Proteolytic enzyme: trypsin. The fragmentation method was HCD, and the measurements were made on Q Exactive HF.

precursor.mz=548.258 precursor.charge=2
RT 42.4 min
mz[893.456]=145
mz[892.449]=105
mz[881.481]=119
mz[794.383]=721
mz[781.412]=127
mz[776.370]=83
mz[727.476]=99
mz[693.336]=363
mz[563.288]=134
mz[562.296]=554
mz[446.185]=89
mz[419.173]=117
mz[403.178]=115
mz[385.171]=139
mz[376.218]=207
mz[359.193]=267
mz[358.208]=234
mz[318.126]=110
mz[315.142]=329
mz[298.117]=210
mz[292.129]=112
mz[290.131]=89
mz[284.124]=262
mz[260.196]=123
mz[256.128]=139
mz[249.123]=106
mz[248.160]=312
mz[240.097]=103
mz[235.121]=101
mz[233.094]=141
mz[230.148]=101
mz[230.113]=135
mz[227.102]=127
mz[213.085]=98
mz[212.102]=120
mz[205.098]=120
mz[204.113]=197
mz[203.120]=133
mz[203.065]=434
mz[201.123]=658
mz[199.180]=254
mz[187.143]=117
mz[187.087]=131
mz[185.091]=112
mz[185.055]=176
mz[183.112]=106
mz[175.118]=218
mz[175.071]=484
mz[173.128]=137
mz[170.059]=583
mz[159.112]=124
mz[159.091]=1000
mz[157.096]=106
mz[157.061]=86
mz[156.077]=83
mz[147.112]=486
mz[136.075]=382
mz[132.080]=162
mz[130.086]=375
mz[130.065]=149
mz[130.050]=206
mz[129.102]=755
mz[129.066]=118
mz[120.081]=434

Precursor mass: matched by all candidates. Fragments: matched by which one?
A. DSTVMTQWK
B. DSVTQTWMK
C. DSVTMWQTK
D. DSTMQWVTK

C, namely DSVTMWQTK.

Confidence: 0.99
Fragment assignments: 129.102: y_1-H2O, 130.086: y_1-NH3, 147.112: y_1, 159.091: Imm-W, 173.128: internal VT-CO, 175.071: a_2, 183.112: internal VT-H2O, 185.055: b_2-H2O, 201.123: internal VT, 203.065: b_2, 205.098: internal TM-CO, 212.102: internal QT-H2O, 230.113: internal QT, 230.148: y_2-H2O, 233.094: internal TM, 248.160: y_2, 284.124: b_3-H2O, 290.131: internal MW-CO, 315.142: internal WQ, 318.126: internal MW, 358.208: y_3-H2O, 359.193: y_3-NH3, 376.218: y_3, 385.171: b_4-H2O, 403.178: b_4, 419.173: internal TMW, 446.185: internal MWQ, 562.296: y_4, 693.336: y_5, 776.370: y_6-H2O, 794.383: y_6, 893.456: y_7